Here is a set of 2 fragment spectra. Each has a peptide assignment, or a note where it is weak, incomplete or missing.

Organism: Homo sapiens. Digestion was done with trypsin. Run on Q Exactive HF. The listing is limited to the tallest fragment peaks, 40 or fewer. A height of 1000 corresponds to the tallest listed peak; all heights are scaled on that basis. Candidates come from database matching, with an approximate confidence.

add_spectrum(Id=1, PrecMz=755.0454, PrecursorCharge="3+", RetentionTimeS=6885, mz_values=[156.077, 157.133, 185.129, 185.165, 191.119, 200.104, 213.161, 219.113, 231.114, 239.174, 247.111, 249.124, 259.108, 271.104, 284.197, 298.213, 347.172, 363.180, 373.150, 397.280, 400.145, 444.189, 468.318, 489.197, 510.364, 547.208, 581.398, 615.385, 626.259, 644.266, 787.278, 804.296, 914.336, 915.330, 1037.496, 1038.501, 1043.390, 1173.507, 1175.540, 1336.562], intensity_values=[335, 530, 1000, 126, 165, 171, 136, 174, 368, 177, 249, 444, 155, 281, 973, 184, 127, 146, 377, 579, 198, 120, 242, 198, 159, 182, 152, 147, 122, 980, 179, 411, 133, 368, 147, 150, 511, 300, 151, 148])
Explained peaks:
156.077: y1 +H
271.104: y2 +D
400.145: y3 +E
547.208: y4 +F
644.266: y5 +P
804.296: y6 +C(+57.02)
1173.507: y9 +LQQ
1336.562: y10 +Y
185.129: b2 +AL
284.197: b3 +V
397.280: b4 +L
510.364: b5 +I
581.398: b6 +A
626.259: y5-H2O
914.336: y7-H2O
915.330: y7-NH3
1043.390: y8-NH3
157.133: a2
185.165: LV-CO internal
191.119: AF-CO internal
200.104: AQ internal
213.161: LV internal
219.113: AF internal
298.213: LIA internal
347.172: FAQ internal
489.197: PFED internal
Interpretation: ALVLIAFAQYLQQC(+57.02)PFEDH
Conf.: secure, 99%
Theoretical neutral mass: 2262.1143 Da; Taxon: Homo sapiens; Cleavage: one end was not made by the enzyme; Order taken from the database: A1-L2, F7-Q9, L11-Q13

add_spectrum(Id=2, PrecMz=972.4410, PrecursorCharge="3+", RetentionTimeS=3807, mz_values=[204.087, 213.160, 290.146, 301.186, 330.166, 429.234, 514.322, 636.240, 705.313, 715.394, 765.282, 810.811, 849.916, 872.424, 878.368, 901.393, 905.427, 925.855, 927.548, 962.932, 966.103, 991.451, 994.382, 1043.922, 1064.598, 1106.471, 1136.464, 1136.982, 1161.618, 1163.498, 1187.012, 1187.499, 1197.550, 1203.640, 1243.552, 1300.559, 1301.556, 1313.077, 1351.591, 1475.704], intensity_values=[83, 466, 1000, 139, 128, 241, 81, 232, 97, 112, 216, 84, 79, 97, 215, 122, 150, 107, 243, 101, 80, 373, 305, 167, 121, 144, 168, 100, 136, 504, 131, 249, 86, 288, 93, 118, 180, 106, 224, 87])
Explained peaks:
290.146: y2 +DR
636.240: y5 +C(+57.02)AD
765.282: y6 +E
878.368: y7 +L
991.451: y8 +L
1106.471: y9 +D
1163.498: y10 +G
1300.559: y11 +H
810.811: y13^2 +C(+57.02)C(+57.02)
925.855: y15^2 +TE
994.382: y16^2 +H
1043.922: y17^2 +V
1136.982: y18^2 +K(+58.01)
1187.499: y19^2 +T
1301.556: y21^2 +DL
213.160: b2 +LV
429.234: b4 +TD
962.932: b16^2
330.166: TDL internal
Interpretation: LVTDLTK(+58.01)VHTEC(+57.02)C(+57.02)HGDLLEC(+57.02)ADDR
Conf.: favoured, 75%